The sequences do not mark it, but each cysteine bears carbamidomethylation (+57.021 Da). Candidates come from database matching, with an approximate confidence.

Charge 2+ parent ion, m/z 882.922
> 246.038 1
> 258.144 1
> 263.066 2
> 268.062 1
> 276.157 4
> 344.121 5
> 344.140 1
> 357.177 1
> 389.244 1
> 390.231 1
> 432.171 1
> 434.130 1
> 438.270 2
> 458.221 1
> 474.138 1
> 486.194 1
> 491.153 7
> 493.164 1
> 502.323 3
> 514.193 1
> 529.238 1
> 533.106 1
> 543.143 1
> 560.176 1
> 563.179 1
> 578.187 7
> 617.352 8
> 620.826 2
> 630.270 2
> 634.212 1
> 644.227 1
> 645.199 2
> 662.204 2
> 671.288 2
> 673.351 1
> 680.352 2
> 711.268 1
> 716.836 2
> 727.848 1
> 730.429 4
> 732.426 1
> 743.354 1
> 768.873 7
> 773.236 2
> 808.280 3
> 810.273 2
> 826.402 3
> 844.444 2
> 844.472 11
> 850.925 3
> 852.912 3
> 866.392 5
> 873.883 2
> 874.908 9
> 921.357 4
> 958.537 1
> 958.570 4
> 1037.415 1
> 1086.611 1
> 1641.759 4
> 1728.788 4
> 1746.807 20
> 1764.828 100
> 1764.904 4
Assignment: NNDM(ox)STELNLDLIEK
Certainty: 0.99
PTMs: oxidation on M4
Elemental formula: C72H121N19O30S
Calculated mass: 1763.8247 Da
Intensity explained: 63%
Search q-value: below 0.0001
From protein: C-22 sterol desaturase ERG5 (ERG5, P54781)
Species: Saccharomyces cerevisiae
Observed mass: 1763.829 Da
Peak identities:
1764.828,precursor
844.472,y7
617.352,y5
768.873,y13 2+
491.153,b4
578.187,b5
344.121,b3
276.157,y2
730.429,y6
921.357,b8
502.323,y4
808.280,b7
850.925,precursor-CH4SO 2+
662.204,b6-NH3
389.244,y3
458.221,int(TELN)
474.138,b4-NH3
1086.611,y9
560.176,b5-H2O
258.144,y2-H2O
357.177,int(ELN)

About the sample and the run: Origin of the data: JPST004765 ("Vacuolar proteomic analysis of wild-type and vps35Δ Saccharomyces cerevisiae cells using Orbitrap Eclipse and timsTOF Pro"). The sample was prepared from Saccharomyces cerevisiae. Sample conditions: strain: BY4741; material: isolated vacuoles; genotype: wild type; time: stationary phase. The digest was prepared with trypsin.